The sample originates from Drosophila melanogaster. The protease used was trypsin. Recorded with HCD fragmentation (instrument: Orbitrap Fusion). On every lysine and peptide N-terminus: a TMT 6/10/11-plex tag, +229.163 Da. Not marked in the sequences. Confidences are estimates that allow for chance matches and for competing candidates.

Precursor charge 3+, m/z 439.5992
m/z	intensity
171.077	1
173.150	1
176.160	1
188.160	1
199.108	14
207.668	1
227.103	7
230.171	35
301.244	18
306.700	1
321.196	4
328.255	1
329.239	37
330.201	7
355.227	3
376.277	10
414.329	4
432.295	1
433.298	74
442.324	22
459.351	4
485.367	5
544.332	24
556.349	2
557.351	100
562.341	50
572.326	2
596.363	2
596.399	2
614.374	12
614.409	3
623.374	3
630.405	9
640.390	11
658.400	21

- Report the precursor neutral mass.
  M = (m/z − 1.00728) × 3 = 1315.776 Da.

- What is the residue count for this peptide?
  A total of 8 residues.

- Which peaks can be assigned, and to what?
  199.108 (internal TP), 227.103 (internal PE), 230.171 (cleaved tag), 301.244 (a1), 321.196 (y4-H2O²⁺), 329.239 (b1), 330.201 (y4²⁺), 376.277 (y1), 414.329 (a2), 433.298 (y2), 442.324 (b2), 544.332 (y3-H2O), 557.351 (b3), 562.341 (y3), 630.405 (a4), 640.390 (b4-H2O), 658.400 (b4)

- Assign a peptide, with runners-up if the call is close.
  VIDTPEGK, probability 0.99

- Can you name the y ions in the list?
  y1, y2, y3 and y4.